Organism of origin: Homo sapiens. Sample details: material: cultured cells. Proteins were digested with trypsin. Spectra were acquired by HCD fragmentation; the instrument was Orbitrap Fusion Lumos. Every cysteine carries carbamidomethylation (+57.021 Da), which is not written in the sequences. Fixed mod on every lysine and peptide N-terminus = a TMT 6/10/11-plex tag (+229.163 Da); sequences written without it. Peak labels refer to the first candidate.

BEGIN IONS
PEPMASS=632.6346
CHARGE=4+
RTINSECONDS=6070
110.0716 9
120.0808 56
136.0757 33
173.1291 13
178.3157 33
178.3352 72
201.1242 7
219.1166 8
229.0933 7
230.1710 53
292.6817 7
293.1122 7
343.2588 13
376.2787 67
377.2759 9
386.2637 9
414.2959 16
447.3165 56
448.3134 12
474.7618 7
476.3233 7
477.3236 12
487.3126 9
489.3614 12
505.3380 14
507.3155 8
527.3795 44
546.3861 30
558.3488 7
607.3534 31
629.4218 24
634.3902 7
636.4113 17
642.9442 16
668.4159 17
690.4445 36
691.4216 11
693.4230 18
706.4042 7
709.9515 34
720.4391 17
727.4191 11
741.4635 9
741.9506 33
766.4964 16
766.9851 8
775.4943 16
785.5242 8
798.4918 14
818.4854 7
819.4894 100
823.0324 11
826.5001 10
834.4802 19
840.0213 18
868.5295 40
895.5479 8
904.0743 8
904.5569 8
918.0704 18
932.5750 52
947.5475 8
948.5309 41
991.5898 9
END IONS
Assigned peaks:
376.2787: y1
447.3165: y2
546.3861: y3
693.4230: y4
668.4159: y8++
741.9506: y9++
798.4918: y10++
343.2588: b1
414.2959: b2
527.3795: b3
690.4445: b4
819.4894: b5
932.5750: b6
775.4943: b9++
840.0213: b10++
868.5295: b11++
918.0704: b12++
991.5898: b13++
629.4218: y4-CH4SO
636.4113: y8-CH4SO++
709.9515: y9-CH4SO++
766.4964: b9-H2O++
766.9851: b9-NH3++
487.3126: internal-KE
505.3380: internal-FK
120.0808: imm(F)
136.0757: imm(Y)
230.1710: tag ion
Likeliest peptide: IAIYELLFKEGVM[+15.9949]VAK (confident, 99%)
Modifications: oxidation on M13
Molecular formula: C111[13C]12H202N21[15N]3O29S
Precursor error: -0.4 ppm
Explained intensity: 64%
Protein match: Small ribosomal subunit protein eS10 (RPS10, P46783)
Residues: 9-24
Stretches of unproven order: none